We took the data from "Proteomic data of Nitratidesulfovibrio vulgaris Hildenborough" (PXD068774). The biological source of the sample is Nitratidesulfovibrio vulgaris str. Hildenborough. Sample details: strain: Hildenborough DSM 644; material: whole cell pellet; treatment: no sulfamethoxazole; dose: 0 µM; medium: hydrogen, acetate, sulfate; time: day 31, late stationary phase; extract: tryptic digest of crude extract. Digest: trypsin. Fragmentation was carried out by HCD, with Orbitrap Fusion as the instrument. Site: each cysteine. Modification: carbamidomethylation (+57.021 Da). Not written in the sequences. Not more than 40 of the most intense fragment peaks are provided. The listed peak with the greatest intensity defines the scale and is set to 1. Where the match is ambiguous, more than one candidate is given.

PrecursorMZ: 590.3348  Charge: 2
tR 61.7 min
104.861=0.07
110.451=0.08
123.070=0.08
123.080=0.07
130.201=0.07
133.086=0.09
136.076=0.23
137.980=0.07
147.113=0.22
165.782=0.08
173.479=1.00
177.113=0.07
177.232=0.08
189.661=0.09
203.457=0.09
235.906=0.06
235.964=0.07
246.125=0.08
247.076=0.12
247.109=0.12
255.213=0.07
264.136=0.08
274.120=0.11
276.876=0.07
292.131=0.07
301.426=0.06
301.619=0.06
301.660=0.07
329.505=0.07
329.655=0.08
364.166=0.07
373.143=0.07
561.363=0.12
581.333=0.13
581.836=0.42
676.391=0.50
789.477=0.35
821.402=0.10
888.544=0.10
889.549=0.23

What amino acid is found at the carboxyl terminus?
K (lysine).

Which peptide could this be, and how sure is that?
QYVIDTLSIK - very strong

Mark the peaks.
136.076 (imm(Y)); 147.113 (y1); 264.136 (a2); 274.120 (b2-H2O); 292.131 (b2); 561.363 (y5); 581.333 (p-H2O(2+)); 676.391 (y6); 789.477 (y7); 888.544 (y8)